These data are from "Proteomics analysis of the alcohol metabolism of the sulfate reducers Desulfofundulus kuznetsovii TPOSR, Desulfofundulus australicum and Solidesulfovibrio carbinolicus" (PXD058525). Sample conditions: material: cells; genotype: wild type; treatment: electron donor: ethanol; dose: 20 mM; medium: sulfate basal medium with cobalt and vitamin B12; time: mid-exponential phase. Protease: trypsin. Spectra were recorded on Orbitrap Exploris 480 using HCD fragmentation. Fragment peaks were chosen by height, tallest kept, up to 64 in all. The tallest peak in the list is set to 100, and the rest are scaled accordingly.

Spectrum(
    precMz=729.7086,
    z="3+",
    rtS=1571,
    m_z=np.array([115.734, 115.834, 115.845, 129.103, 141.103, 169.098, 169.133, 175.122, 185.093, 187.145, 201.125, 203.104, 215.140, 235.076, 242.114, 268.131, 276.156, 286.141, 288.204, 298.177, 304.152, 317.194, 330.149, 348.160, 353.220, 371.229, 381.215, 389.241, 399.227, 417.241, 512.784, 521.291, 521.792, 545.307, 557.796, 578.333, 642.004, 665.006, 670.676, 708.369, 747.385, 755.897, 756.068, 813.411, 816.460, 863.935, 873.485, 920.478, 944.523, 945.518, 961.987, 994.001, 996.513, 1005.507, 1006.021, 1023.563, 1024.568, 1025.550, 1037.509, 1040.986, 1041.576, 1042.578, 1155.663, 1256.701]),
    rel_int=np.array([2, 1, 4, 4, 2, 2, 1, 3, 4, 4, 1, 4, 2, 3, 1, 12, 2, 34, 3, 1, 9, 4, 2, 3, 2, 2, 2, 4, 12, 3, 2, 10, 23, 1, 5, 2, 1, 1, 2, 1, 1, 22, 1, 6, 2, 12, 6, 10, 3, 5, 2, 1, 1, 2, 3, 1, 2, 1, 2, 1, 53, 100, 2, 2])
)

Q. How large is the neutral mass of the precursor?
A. Neutral mass: 2186.104 Da; formula: (m/z − 1.00728) × 3.

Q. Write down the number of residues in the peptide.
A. The peptide has 19 residues.

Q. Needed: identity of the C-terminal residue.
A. Residue: arginine (R).

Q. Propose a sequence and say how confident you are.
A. ISM[Oxidation]LTDPALDAGRHEFELR [confident]

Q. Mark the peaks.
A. 175.122 = y1, 201.125 = b2, 288.204 = y2, 330.149 = b3-H2O, 348.160 = b3, 557.796 = y9++, 708.369 = precursor-CH4SO+++, 747.385 = y13-NH3++, 755.897 = y13++, 813.411 = y14++, 863.935 = y15++, 920.478 = y16++, 994.001 = y17++, 1005.507 = y18-CH4SO++, 1037.509 = y18++
Looks chimeric with: TTTIPAGGTILDAAR/2 at m/z 729.40, with 203.104 = b2, 304.152 = b3, 317.194 = y3, 417.241 = b4, 545.307 = y5, 816.460 = y8, 873.485 = y9, 944.523 = y10, 1041.576 = y11